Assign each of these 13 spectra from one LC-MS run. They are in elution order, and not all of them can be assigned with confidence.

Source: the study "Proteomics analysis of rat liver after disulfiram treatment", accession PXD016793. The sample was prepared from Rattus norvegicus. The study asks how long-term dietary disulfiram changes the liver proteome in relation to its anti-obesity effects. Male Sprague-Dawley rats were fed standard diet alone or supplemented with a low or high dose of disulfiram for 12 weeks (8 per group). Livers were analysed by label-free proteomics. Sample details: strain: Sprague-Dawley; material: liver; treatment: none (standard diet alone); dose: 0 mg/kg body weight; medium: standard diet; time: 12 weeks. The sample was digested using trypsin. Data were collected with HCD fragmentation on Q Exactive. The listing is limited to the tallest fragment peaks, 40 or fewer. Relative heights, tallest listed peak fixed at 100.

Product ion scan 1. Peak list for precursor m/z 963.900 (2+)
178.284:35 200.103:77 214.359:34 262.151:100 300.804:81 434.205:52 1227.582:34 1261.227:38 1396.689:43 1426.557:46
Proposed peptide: AQATESQNM(+15.99)ENC(+57.02)LGDSR
Match confidence: probable
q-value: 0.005 | From protein: LIM domain and actin-binding protein 1 (Lima1, F1LR10) | Location: 153-169 | Taxon: Rattus norvegicus | Precursor neutral mass: 1925.785 Da
Labelled peaks:
178.284 35 ?
200.103 77 b2
214.359 34 ?
262.151 100 y2
300.804 81 ?
434.205 52 y4
1227.582 34 ?
1261.227 38 ?
1396.689 43 ?
1426.557 46 y12

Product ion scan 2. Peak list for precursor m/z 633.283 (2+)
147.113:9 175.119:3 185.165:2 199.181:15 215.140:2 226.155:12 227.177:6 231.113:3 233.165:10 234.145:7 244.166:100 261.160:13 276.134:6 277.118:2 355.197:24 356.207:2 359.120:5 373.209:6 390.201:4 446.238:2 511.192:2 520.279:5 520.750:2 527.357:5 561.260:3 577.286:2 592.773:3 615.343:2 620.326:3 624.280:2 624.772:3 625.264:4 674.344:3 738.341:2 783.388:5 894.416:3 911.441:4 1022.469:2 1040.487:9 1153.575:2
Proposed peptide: QFDHLDSTM(+15.99)R
Match confidence: probable
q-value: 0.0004 | From protein: Formimidoyltransferase-cyclodeaminase (Ftcd, O88618) | Location: 383-392 | Taxon: Rattus norvegicus | Precursor neutral mass: 1264.551 Da
Labelled peaks:
147.113 9 ?
175.119 3 y1
185.165 2 ?
199.181 15 ?
215.140 2 ?
226.155 12 ?
227.177 6 ?
231.113 3 ?
233.165 10 ?
234.145 7 ?
244.166 100 ?
261.160 13 ?
276.134 6 b2
277.118 2 ?
355.197 24 ?
356.207 2 ?
359.120 5 ?
373.209 6 ?
390.201 4 ?
446.238 2 y4-CH4SO
511.192 2 b4-NH3
520.279 5 ?
520.750 2 ?
527.357 5 ?
561.260 3 y5-CH4SO
577.286 2 ?
592.773 3 ?
615.343 2 ?
620.326 3 ?
624.280 2 precursor-H2O(2+)
624.772 3 precursor-NH3(2+)
625.264 4 y5
674.344 3 y6-CH4SO
738.341 2 y6
783.388 5 ?
894.416 3 ?
911.441 4 ?
1022.469 2 ?
1040.487 9 ?
1153.575 2 ?

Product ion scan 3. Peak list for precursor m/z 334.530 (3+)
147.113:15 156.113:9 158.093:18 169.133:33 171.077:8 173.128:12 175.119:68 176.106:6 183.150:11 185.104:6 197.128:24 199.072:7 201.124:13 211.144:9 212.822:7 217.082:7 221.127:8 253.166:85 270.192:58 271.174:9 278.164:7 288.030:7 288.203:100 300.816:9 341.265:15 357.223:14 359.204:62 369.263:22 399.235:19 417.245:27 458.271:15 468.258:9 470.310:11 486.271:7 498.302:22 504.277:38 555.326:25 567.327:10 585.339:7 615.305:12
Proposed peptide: LRVESELR
Match confidence: secure
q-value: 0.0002 | Precursor neutral mass: 1000.568 Da
Labelled peaks:
147.113 15 ?
156.113 9 ?
158.093 18 y1-NH3
169.133 33 ?
171.077 8 ?
173.128 12 ?
175.119 68 y1
176.106 6 ?
183.150 11 ?
185.104 6 ?
197.128 24 ?
199.072 7 int. ES-H2O
201.124 13 ?
211.144 9 ?
212.822 7 ?
217.082 7 int. ES
221.127 8 ?
253.166 85 b2-NH3
270.192 58 b2
271.174 9 y2-NH3
278.164 7 ?
288.030 7 ?
288.203 100 y2
300.816 9 ?
341.265 15 a3
357.223 14 ?
359.204 62 ?
369.263 22 b3
399.235 19 y3-H2O
417.245 27 y3
458.271 15 ?
468.258 9 ?
470.310 11 a4
486.271 7 y4-H2O
498.302 22 b4
504.277 38 y4
555.326 25 ?
567.327 10 b5-H2O
585.339 7 b5
615.305 12 y5-H2O

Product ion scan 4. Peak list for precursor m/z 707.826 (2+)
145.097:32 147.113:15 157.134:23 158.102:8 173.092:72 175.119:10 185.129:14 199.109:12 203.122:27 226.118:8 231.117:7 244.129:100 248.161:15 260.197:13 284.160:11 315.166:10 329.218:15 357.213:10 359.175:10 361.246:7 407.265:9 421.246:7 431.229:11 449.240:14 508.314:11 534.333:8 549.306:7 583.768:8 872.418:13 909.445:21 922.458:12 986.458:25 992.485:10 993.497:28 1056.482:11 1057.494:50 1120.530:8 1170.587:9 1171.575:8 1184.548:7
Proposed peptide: MVQM(+15.99)SIC(+57.02)SSLSR
Match confidence: probable
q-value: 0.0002 | From protein: 3'(2'),5'-bisphosphate nucleotidase 1 (Bpnt1, Q9Z1N4) | Location: 53-64 | Taxon: Rattus norvegicus | Precursor neutral mass: 1413.637 Da
Labelled peaks:
145.097 32 ?
147.113 15 ?
157.134 23 ?
158.102 8 ?
173.092 72 ?
175.119 10 y1
185.129 14 ?
199.109 12 ?
203.122 27 a2
226.118 8 ?
231.117 7 b2
244.129 100 ?
248.161 15 ?
260.197 13 ?
284.160 11 ?
315.166 10 ?
329.218 15 ?
357.213 10 ?
359.175 10 b3
361.246 7 ?
407.265 9 ?
421.246 7 ?
431.229 11 ?
449.240 14 ?
508.314 11 ?
534.333 8 ?
549.306 7 y5
583.768 8 y10-H2O(2+)
872.418 13 ?
909.445 21 y8
922.458 12 ?
986.458 25 ?
992.485 10 y9-CH4SO
993.497 28 ?
1056.482 11 y9
1057.494 50 ?
1120.530 8 ?
1170.587 9 ?
1171.575 8 ?
1184.548 7 y10
Apparently also in the isolation window: TAAIANSM(+15.99)NYLTK, 2+, precursor 707.36. Ions: y1 (147.113) | b2 (173.092) | b3 (244.129) | y2 (248.161) | b4 (357.213) | y3 (361.246) | y7 (872.418) | y8 (986.458) | y9 (1057.494) | y10 (1170.587)

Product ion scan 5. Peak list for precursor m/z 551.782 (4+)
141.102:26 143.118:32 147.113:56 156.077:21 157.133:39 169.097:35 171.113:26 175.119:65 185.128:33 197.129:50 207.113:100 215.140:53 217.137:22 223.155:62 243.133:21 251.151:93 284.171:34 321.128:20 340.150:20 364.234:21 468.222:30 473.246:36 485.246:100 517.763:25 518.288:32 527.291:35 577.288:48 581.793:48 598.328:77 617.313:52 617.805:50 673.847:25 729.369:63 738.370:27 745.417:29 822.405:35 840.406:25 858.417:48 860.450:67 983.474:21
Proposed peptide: HLLYQNHQQALEMISNHK
Match confidence: secure
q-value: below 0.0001 | From protein: Secernin 3 (Scrn3, A0A0G2K189) | Location: 345-362 | Taxon: Rattus norvegicus | Precursor neutral mass: 2203.099 Da
Labelled peaks:
141.102 26 ?
143.118 32 ?
147.113 56 y1
156.077 21 ?
157.133 39 int. AL-CO
169.097 35 ?
171.113 26 ?
175.119 65 ?
185.128 33 int. AL
197.129 50 ?
207.113 100 ?
215.140 53 int. LE-CO
217.137 22 ?
223.155 62 a2
243.133 21 int. LE
251.151 93 b2
284.171 34 y2
321.128 20 ?
340.150 20 ?
364.234 21 b3
468.222 30 y4-NH3
473.246 36 ?
485.246 100 y4
517.763 25 b8(2+)
518.288 32 ?
527.291 35 b4
577.288 48 y10-NH3(2+)
581.793 48 b9(2+)
598.328 77 y5
617.313 52 b10(2+)
617.805 50 ?
673.847 25 b11(2+)
729.369 63 y6
738.370 27 b12(2+)
745.417 29 ?
822.405 35 ?
840.406 25 y7-H2O
858.417 48 y7
860.450 67 b14(2+)
983.474 21 ?

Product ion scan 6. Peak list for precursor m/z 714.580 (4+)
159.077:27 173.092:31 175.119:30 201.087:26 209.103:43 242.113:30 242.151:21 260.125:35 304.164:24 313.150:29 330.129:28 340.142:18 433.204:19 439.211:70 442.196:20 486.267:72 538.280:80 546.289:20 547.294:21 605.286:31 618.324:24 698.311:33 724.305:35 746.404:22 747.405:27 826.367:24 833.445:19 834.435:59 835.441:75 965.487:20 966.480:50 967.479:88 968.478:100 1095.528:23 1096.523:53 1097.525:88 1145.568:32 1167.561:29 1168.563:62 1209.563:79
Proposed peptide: HAMVVC(+57.02)QNTDDVYIPLNHM(+15.99)DPNQK
Match confidence: probable
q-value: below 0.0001 | From protein: 2-oxoadipate dehydrogenase complex component E1 (Dhtkd1, Q4KLP0) | Location: 605-628 | Taxon: Rattus norvegicus | Precursor neutral mass: 2854.291 Da
Labelled peaks:
159.077 27 ?
173.092 31 ?
175.119 30 ?
201.087 26 ?
209.103 43 b2
242.113 30 ?
242.151 21 ?
260.125 35 ?
304.164 24 ?
313.150 29 ?
330.129 28 int. DDV
340.142 18 b3
433.204 19 ?
439.211 70 b4
442.196 20 ?
486.267 72 y4
538.280 80 b5
546.289 20 ?
547.294 21 ?
605.286 31 y10(2+)
618.324 24 ?
698.311 33 b6
724.305 35 int. PLNHM(+15.99)D
746.404 22 ?
747.405 27 ?
826.367 24 b7
833.445 19 ?
834.435 59 ?
835.441 75 ?
965.487 20 ?
966.480 50 ?
967.479 88 ?
968.478 100 ?
1095.528 23 ?
1096.523 53 ?
1097.525 88 ?
1145.568 32 y10-CH4SO
1167.561 29 ?
1168.563 62 ?
1209.563 79 y10

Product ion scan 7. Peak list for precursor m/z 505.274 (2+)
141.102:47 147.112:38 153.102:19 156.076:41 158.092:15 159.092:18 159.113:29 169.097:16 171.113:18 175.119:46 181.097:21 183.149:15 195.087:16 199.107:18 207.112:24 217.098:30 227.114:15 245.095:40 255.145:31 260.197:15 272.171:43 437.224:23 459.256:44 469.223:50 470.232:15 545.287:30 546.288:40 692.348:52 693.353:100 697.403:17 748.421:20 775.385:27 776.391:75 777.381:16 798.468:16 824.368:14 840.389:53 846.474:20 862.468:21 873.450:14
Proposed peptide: FNDIM(+15.99)LLK
Match confidence: probable
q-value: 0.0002 | Precursor neutral mass: 1008.533 Da
Labelled peaks:
141.102 47 ?
147.112 38 y1
153.102 19 ?
156.076 41 ?
158.092 15 ?
159.092 18 ?
159.113 29 ?
169.097 16 ?
171.113 18 ?
175.119 46 ?
181.097 21 ?
183.149 15 ?
195.087 16 ?
199.107 18 ?
207.112 24 ?
217.098 30 ?
227.114 15 ?
245.095 40 b2-NH3
255.145 31 ?
260.197 15 y2
272.171 43 ?
437.224 23 ?
459.256 44 ?
469.223 50 ?
470.232 15 ?
545.287 30 ?
546.288 40 ?
692.348 52 ?
693.353 100 ?
697.403 17 ?
748.421 20 y6
775.385 27 ?
776.391 75 ?
777.381 16 ?
798.468 16 y7-CH4SO
824.368 14 ?
840.389 53 ?
846.474 20 ?
862.468 21 y7
873.450 14 ?

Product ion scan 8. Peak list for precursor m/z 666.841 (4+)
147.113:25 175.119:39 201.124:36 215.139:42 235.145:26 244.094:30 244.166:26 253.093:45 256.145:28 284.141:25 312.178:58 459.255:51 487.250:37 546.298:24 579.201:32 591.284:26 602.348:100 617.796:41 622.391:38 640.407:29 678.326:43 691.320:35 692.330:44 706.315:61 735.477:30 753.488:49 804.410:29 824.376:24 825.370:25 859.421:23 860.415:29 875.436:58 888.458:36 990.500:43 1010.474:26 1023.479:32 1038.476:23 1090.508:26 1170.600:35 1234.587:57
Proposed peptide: VKTPTLIVYGDQDPM(+15.99)GSSSFQHLK
Match confidence: probable
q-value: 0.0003 | Precursor neutral mass: 2663.335 Da
Labelled peaks:
147.113 25 y1
175.119 39 ?
201.124 36 ?
215.139 42 ?
235.145 26 ?
244.094 30 ?
244.166 26 ?
253.093 45 ?
256.145 28 ?
284.141 25 ?
312.178 58 ?
459.255 51 ?
487.250 37 ?
546.298 24 ?
579.201 32 ?
591.284 26 ?
602.348 100 ?
617.796 41 y11(2+)
622.391 38 b6-H2O
640.407 29 b6
678.326 43 ?
691.320 35 ?
692.330 44 ?
706.315 61 ?
735.477 30 b7-H2O
753.488 49 b7
804.410 29 ?
824.376 24 ?
825.370 25 y15(2+)
859.421 23 ?
860.415 29 ?
875.436 58 ?
888.458 36 ?
990.500 43 y9
1010.474 26 ?
1023.479 32 ?
1038.476 23 ?
1090.508 26 ?
1170.600 35 ?
1234.587 57 y11

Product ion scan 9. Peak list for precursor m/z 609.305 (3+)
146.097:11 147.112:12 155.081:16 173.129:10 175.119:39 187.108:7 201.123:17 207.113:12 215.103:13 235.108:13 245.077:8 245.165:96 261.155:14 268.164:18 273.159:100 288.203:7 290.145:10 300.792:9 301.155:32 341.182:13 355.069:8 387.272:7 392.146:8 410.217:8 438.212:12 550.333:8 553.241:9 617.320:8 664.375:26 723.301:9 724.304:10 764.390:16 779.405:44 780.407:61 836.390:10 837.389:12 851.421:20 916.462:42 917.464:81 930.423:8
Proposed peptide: VDEFVTGNLSFDQINK
Match confidence: probable
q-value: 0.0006 | Precursor neutral mass: 1824.893 Da
Labelled peaks:
146.097 11 ?
147.112 12 y1
155.081 16 ?
173.129 10 ?
175.119 39 ?
187.108 7 a2
201.123 17 ?
207.113 12 ?
215.103 13 b2
235.108 13 ?
245.077 8 ?
245.165 96 ?
261.155 14 y2
268.164 18 ?
273.159 100 ?
288.203 7 ?
290.145 10 ?
300.792 9 ?
301.155 32 ?
341.182 13 ?
355.069 8 ?
387.272 7 ?
392.146 8 ?
410.217 8 ?
438.212 12 ?
550.333 8 ?
553.241 9 ?
617.320 8 y5
664.375 26 ?
723.301 9 ?
724.304 10 ?
764.390 16 y6
779.405 44 ?
780.407 61 ?
836.390 10 ?
837.389 12 ?
851.421 20 y7
916.462 42 ?
917.464 81 ?
930.423 8 ?

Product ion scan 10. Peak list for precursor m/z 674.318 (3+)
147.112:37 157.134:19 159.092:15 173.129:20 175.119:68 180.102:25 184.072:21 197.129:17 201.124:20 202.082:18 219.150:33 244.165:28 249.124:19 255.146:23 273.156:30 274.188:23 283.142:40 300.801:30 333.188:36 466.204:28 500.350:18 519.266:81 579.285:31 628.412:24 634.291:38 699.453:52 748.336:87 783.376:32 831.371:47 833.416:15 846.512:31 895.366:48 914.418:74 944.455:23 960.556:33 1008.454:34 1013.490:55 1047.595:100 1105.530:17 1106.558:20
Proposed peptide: AQEHIFGMVLM(+15.99)NDWSAR
Match confidence: secure
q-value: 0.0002 | From protein: Fumarylacetoacetase (Fah, P25093) | Location: 221-237 | Taxon: Rattus norvegicus | Precursor neutral mass: 2019.932 Da
Labelled peaks:
147.112 37 ?
157.134 19 ?
159.092 15 W immonium
173.129 20 ?
175.119 68 y1
180.102 25 ?
184.072 21 ?
197.129 17 ?
201.124 20 ?
202.082 18 ?
219.150 33 ?
244.165 28 ?
249.124 19 ?
255.146 23 ?
273.156 30 ?
274.188 23 ?
283.142 40 ?
300.801 30 ?
333.188 36 y3
466.204 28 b4
500.350 18 ?
519.266 81 y4
579.285 31 b5
628.412 24 ?
634.291 38 y5
699.453 52 ?
748.336 87 y6
783.376 32 b7
831.371 47 y7-CH4SO
833.416 15 ?
846.512 31 ?
895.366 48 y7
914.418 74 b8
944.455 23 y8-CH4SO
960.556 33 ?
1008.454 34 y8
1013.490 55 b9
1047.595 100 ?
1105.530 17 ?
1106.558 20 ?

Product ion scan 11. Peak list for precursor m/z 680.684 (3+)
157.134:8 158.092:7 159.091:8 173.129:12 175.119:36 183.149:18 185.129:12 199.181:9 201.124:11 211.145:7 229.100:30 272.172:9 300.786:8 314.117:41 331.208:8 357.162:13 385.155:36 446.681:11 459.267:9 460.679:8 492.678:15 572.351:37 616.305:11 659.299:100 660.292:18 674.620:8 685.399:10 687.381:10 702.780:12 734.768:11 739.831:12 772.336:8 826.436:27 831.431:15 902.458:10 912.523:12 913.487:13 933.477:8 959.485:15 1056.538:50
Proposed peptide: IALNLEEC(+57.02)ALSPISQEPR
Match confidence: probable
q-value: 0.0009 | From protein: Opioid growth factor receptor (Ogfr, Q9QXY4) | Location: 393-410 | Taxon: Rattus norvegicus | Precursor neutral mass: 2039.030 Da
Labelled peaks:
157.134 8 a2
158.092 7 y1-NH3
159.091 8 ?
173.129 12 ?
175.119 36 y1
183.149 18 ?
185.129 12 b2
199.181 9 ?
201.124 11 ?
211.145 7 ?
229.100 30 ?
272.172 9 y2
300.786 8 ?
314.117 41 ?
331.208 8 ?
357.162 13 ?
385.155 36 ?
446.681 11 ?
459.267 9 ?
460.679 8 ?
492.678 15 ?
572.351 37 ?
616.305 11 y5
659.299 100 ?
660.292 18 ?
674.620 8 ?
685.399 10 ?
687.381 10 ?
702.780 12 ?
734.768 11 ?
739.831 12 ?
772.336 8 ?
826.436 27 y7
831.431 15 ?
902.458 10 ?
912.523 12 ?
913.487 13 ?
933.477 8 ?
959.485 15 ?
1056.538 50 ?

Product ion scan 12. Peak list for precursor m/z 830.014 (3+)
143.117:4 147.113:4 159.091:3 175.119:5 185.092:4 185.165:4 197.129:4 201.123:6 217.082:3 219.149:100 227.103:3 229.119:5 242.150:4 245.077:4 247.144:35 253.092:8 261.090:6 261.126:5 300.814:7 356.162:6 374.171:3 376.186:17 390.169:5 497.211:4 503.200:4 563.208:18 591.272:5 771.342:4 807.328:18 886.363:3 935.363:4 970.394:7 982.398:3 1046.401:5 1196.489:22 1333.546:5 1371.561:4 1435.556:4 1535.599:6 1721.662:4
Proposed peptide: FVEMLM(+15.99)WSDHPEYPFHDEY
Match confidence: uncertain
Not ruled out: FVEM(+15.99)LMWSDHPEYPFHDEY, outside chance
Too few site-determining ions to place the modification firmly.
From protein: Aldo-keto reductase family 1 member D1 (Akr1d1, P31210) | Location: 308-326 | Taxon: Rattus norvegicus | Precursor neutral mass: 2487.020 Da
Labelled peaks (first sequence):
143.117 4 ?
147.113 4 ?
159.091 3 W immonium
175.119 5 ?
185.092 4 ?
185.165 4 ?
197.129 4 ?
201.123 6 int. VE-CO
217.082 3 int. DE-CO
219.149 100 a2
227.103 3 int. PE
229.119 5 int. VE
242.150 4 ?
245.077 4 int. DE
247.144 35 b2
253.092 8 int. DH
261.090 6 int. EM
261.126 5 int. LM(+15.99)
300.814 7 ?
356.162 6 int. EML-H2O
374.171 3 int. EML
376.186 17 b3
390.169 5 ?
497.211 4 int. PFHD
503.200 4 ?
563.208 18 y4
591.272 5 ?
771.342 4 int. PEYPFH
807.328 18 y6
886.363 3 ?
935.363 4 ?
970.394 7 y7
982.398 3 y15-H2O(2+)
1046.401 5 ?
1196.489 22 y9
1333.546 5 y10
1371.561 4 ?
1435.556 4 ?
1535.599 6 y12
1721.662 4 ?

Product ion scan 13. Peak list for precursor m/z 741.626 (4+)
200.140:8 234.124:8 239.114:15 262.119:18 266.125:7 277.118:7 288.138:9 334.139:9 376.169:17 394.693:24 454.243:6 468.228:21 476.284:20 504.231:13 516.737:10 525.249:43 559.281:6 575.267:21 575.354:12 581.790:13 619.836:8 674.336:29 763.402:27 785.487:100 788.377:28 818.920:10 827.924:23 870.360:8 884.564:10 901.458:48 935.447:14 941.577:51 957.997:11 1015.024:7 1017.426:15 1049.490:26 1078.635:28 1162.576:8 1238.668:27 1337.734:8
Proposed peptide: THHQAVNFNIFEGMVC(+57.02)HGVPLVTISR
Match confidence: secure
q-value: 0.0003 | From protein: Dihydropyrimidinase (Dpys, Q63150) | Location: 418-443 | Taxon: Rattus norvegicus | Precursor neutral mass: 2962.475 Da
Labelled peaks:
200.140 8 ?
234.124 8 int. NF-CO
239.114 15 b2
262.119 18 int. NF
266.125 7 int. HQ
277.118 7 int. FE
288.138 9 b5(2+)
334.139 9 int. FEG
376.169 17 b3
394.693 24 b7(2+)
454.243 6 ?
468.228 21 b8(2+)
476.284 20 y4
504.231 13 b4
516.737 10 b9-NH3(2+)
525.249 43 b9(2+)
559.281 6 ?
575.267 21 b5
575.354 12 y5
581.790 13 b10(2+)
619.836 8 y11(2+)
674.336 29 b6
763.402 27 y14(2+)
785.487 100 y7
788.377 28 b7
818.920 10 y15-H2O(2+)
827.924 23 y15(2+)
870.360 8 ?
884.564 10 y8
901.458 48 y16(2+)
935.447 14 b8
941.577 51 y9
957.997 11 y17(2+)
1015.024 7 y18(2+)
1017.426 15 ?
1049.490 26 b9
1078.635 28 y10
1162.576 8 b10
1238.668 27 y11
1337.734 8 y12